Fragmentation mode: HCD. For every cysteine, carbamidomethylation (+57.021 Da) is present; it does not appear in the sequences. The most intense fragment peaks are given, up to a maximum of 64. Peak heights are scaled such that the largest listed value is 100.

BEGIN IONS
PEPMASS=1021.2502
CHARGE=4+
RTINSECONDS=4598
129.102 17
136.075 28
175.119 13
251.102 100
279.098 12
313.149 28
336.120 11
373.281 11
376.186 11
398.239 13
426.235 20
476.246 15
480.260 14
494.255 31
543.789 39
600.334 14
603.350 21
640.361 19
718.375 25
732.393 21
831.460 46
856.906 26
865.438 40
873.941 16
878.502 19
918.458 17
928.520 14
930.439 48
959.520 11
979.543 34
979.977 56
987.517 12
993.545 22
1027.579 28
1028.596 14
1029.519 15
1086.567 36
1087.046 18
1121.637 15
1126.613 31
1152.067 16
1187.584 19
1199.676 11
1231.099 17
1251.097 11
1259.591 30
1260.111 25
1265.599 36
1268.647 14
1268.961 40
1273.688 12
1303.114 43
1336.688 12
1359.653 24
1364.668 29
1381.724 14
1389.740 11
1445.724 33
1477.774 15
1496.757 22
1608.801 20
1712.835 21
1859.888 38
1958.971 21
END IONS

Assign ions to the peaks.
y1 175.119 | y4 476.246 | y6 718.375 | y7 865.438 | y8 993.545 | y9 1121.637 | y11 1381.724 | y12 1496.757 | y14 1712.835 | y14++ 856.906 | y15 1859.888 | y15++ 930.439 | y16 1958.971 | y16++ 979.977 | y17++ 1029.519 | y19++ 1152.067 | y20++ 1187.584 | y21++ 1231.099 | y22++ 1259.591 | y23++ 1303.114 | y24++ 1359.653 | y33+++ 1268.647 | b2 279.098 | b7 918.458 | b10 1265.599 | b11 1364.668 | b12 1477.774 | y22-NH3++ 1251.097 | a2 251.102 | int. PCLLR 640.361 | Imm-Y 136.075

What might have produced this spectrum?
DYPCLLRPSYVLSGSAMNVVFSEDEMKKFLEEATR
Posterior probability: 99%

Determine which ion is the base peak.
The peak at m/z 251.102 belongs to a2, i.e. the first 2 residues (DY), charge 1+, minus CO.

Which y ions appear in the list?
y1, y4, y6, y7, y8, y9, y11, y12, y14, y15, y16, y17, y19, y20, y21, y22, y23, y24 and y33.

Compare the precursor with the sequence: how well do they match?
The error is +2.0 ppm relative to the theoretical m/z of 1021.2482.